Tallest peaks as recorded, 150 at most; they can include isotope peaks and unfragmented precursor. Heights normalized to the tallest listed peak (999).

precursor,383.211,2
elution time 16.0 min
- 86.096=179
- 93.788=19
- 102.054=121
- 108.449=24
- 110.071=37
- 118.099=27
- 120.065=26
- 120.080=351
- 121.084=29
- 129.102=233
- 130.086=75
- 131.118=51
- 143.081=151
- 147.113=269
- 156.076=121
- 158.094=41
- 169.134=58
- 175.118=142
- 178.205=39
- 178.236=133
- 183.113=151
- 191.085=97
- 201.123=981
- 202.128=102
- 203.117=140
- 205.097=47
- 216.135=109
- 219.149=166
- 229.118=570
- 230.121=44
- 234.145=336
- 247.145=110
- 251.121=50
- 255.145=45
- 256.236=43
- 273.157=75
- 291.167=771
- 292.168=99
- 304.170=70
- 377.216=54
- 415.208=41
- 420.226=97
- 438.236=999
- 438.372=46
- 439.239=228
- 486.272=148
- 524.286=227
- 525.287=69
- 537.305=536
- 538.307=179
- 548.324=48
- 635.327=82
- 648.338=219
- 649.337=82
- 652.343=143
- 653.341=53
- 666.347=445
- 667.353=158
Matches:
  VEVFGSK, 99%
Chemical formula: C35H56N8O11; Calculated monoisotopic mass: 764.4069 Da; Backbone bonds with an ion: 6 of 6; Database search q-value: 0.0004; Source protein: Uncharacterized protein (I4F81_006538, A0ACC3C123); Neutral mass: 764.407 Da
Annotated peaks: {"438.24": "y4", "201.12": "a2", "291.17": "y3", "229.12": "b2", "537.31": "y5", "666.35": "y6", "120.08": "imm F", "234.15": "y2", "147.11": "y1", "129.10": "y1-H2O", "439.24": "y4 iso1", "648.34": "y6-H2O", "538.31": "y5 iso1", "219.15": "VF-CO internal", "667.35": "y6 iso1", "102.05": "imm E", "247.15": "VF internal", "216.14": "y2-H2O", "202.13": "a2 iso1", "292.17": "y3 iso1", "420.23": "y4-H2O", "649.34": "y6-H2O iso1", "273.16": "y3-H2O", "130.09": "y1-NH3", "205.10": "FG internal", "230.12": "b2 iso1", "121.08": "imm F iso1"}

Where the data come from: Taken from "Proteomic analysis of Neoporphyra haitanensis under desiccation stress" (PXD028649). Taxon: Pyropia haitanensis. The digesting enzyme was trypsin. Mass spectrometer Orbitrap Fusion Lumos, fragmentation HCD.